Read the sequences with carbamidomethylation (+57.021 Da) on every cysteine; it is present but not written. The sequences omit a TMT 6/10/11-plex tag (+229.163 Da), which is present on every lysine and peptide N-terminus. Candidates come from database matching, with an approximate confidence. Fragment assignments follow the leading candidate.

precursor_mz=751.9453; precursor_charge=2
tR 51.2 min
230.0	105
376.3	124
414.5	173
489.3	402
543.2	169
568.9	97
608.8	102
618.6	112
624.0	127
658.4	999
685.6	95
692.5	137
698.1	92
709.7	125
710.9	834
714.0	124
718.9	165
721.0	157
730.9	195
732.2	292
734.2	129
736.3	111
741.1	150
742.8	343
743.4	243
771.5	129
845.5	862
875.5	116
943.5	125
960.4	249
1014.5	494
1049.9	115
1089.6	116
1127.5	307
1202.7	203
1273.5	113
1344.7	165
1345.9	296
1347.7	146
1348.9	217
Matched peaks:
658.4 b4
845.5 y5
1014.5 b7
489.3 y2
742.8 p-H2O++
1127.5 b8
732.2 y4
960.4 y6
1202.7 y8
414.5 b2 or y5-H2O++
543.2 b3
771.5 b5
943.5 y6-NH3
376.3 y1
1089.6 y7
618.6 y3
Peptide: ALEDINELK [0.99]
Mods: only the fixed ones
Elemental formula: C61[13C]8H117N13[15N]2O21
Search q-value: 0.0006
Protein match: E3 ubiquitin-protein ligase RNF213 (Rnf213, E9Q555)
Position in protein: 1397-1405
Taxon: Mus musculus
Residues whose order the peaks leave open: none

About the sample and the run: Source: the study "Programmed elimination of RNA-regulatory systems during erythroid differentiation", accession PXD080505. Organisms in this study: Homo sapiens and Mus musculus. Sorted reticulocytes lysed in urea, reduced/alkylated, chloroform-methanol precipitated, Trypsin/LysC digested, TMT labeled, pooled, basic pH reversed-phase fractionated (12 fractions), nanoLC on Accucore C18, Orbitrap Lumos/Ascend with FAIMS in SPS-MS3 mode. Sample details: material: sorted blood reticulocytes; method: TMT multiplexed, SPS-MS3 with FAIMS; fraction: BPRP fraction 01. Proteolysis: trypsin. Ions fragmented via CID. Fragment m/z values are accurate only to about 0.5.